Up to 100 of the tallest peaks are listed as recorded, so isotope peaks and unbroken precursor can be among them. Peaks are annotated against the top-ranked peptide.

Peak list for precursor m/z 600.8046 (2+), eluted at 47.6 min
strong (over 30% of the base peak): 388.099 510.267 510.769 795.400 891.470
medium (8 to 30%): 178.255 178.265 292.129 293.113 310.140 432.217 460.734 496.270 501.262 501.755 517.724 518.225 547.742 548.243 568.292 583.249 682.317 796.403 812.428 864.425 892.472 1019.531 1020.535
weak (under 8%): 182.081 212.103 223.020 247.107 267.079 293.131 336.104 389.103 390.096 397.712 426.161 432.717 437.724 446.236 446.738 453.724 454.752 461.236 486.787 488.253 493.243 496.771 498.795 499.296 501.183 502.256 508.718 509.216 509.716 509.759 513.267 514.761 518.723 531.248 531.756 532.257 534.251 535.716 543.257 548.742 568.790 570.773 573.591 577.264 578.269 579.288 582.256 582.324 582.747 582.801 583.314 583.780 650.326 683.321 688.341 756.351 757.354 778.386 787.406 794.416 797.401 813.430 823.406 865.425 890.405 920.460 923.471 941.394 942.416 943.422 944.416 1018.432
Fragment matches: 182.081 y1 | 310.140 y2 | 688.341 y5 | 787.406 y6 | 513.267 b5 | 650.326 b6 | 778.386 b7 | 891.470 b8 | 446.236 b8++ | 1019.531 b9 | 510.267 b9++ | 292.129 y2-H2O | 293.113 y2-NH3 | 534.251 y4-NH3 | 437.724 b8-NH3++ | 501.262 b9-H2O++ | 501.755 b9-NH3++ | 293.131 y2-H2O isotope | 446.738 b8++ isotope | 502.256 b9-NH3++ isotope | 510.769 b9++ isotope | 892.472 b8 isotope | 1020.535 b9 isotope
Possible peptides:
* GENLVHQIQY (confidence 99%)
Mods: none | Chemical formula: C53H81N15O17 | Mass error: +1.0 ppm | Cleavages seen: 6 of 9 | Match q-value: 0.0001 | Protein's organism: Homo sapiens | Precursor neutral mass: 1199.595 Da | Order taken from the database: G1-L4

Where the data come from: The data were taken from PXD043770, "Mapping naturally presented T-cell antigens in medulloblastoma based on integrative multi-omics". The material is from Homo sapiens. Experimental condition: material: brain tumor tissue; clinical group: medulloblastoma; extract: HLA class I immunoprecipitation (W6/32). Keep in mind that nobody digested this sample with a protease before measuring it. Fragmentation: CID; instrument: Orbitrap Fusion Lumos.